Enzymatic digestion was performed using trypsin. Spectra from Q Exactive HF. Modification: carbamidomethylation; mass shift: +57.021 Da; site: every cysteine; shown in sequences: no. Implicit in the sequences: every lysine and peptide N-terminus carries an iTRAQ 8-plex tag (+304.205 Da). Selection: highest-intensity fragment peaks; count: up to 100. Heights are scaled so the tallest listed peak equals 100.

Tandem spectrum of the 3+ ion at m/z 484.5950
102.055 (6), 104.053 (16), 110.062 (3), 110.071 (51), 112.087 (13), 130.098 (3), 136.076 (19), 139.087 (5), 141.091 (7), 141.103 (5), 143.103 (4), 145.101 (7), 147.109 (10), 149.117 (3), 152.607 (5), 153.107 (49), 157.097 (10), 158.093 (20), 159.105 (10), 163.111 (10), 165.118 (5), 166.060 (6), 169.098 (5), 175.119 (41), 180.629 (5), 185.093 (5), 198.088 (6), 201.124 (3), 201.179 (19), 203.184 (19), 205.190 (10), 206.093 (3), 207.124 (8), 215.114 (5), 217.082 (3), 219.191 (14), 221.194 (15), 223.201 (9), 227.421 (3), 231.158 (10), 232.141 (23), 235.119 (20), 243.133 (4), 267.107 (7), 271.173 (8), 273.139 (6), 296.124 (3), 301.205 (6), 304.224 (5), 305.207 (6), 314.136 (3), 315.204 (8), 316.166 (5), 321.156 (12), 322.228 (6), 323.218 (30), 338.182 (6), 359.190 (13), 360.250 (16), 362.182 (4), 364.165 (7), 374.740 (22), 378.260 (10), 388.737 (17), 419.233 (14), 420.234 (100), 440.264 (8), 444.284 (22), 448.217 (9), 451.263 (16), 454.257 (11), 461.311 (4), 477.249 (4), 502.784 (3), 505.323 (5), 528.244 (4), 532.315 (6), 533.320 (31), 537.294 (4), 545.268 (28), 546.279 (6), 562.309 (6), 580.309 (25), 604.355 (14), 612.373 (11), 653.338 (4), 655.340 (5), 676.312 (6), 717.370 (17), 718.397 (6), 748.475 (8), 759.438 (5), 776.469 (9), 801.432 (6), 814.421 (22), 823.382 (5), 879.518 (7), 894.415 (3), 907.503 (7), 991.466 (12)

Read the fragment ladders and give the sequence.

Precursor m/z 484.5950 at 3+ works out to 1450.763 Da neutral mass.

Reading from the C-terminal end, the y series starts at water plus a proton (19.018):
y1 175.119: +156.101 = R
y2 232.141: +57.022 = G
y4 448.217: +216.076 = possibly D + T, or E + S
y5 545.268: +97.051 = P
y6 676.312: +131.044 = M
y7 823.382: +147.070 = F
y8 894.415: +71.033 = A
y9 991.466: +97.051 = P
Step from the last y ion to MH+: 460.30 = R with the terminal +304.21

Stepping through the b ions from the N-terminus, beginning from a proton (1.007):
b1 461.311: +460.304 = R with the terminal +304.21
b 776.469: +315.158 = an unread stretch
b 907.503: +131.034 = M

The steps fix RPAFMP<216.076>GR, where a mass stands for residues that they leave open.

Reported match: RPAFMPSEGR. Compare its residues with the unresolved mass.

SE weighs 216.075, for the gap of 216.076.
Peptide mass: 1450.766 Da (calculated).

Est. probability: 99%
Peak identities: 102.06 E immonium | 104.05 M immonium | 112.09 R-NH3 immonium | 158.09 y1-NH3 | 175.12 y1 | 215.11 y2-NH3 | 231.16 b1 2+ | 232.14 y2 | 271.17 b2-NH3 2+ | 273.14 y5 2+ | 296.12 int PSE-H2O | 314.14 int PSE | 315.20 b3 2+ | 316.17 int PAF | 388.74 b4 2+ | 448.22 y4 | 454.26 b5 2+ | 461.31 b1 | 502.78 b6 2+ | 528.24 y5-NH3 | 537.29 b7-H2O 2+ | 545.27 y5 | 612.37 b3-NH3 | 676.31 y6 | 748.48 a4 | 759.44 b4-NH3 | 776.47 b4 | 823.38 y7 | 879.52 a5 | 894.42 y8 | 907.50 b5 | 991.47 y9